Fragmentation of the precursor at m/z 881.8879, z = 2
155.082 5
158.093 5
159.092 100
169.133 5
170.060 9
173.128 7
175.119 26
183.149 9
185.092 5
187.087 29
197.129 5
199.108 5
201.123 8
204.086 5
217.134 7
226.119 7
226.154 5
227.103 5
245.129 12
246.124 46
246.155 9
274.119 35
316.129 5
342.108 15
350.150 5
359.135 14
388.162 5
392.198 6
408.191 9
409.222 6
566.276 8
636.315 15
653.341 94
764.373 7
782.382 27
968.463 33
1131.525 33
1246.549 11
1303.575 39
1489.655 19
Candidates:
  SWWGDYWEPFYAR (firm, 99%)
Modified residues: none; Share of listed intensity explained: 81%; Backbone bonds with an ion: 10 of 12; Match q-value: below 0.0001; Protein match: Coagulation factor V (F5, F7DZ01); Position in protein: 2132-2144; Organism: Equus caballus; Order taken from the database: S1-W2, P9-F10
Fragment matches:
158.093  y1-NH3
159.092  immonium W
175.119  y1
199.108  internal-EP-CO
217.134  internal-PF-CO
227.103  internal-EP
245.129  internal-PF
246.124  a2
246.155  y2
274.119  b2
316.129  internal-WE
350.150  internal-YW
359.135  internal-WGD
408.191  internal-PFY
409.222  y3
636.315  y5-NH3
653.341  y5
764.373  y6-H2O
782.382  y6
968.463  y7
1131.525  y8
1246.549  y9
1303.575  y10
1489.655  y11

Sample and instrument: Taxon: Equus caballus. Cleaved with trypsin. Fragmentation: HCD.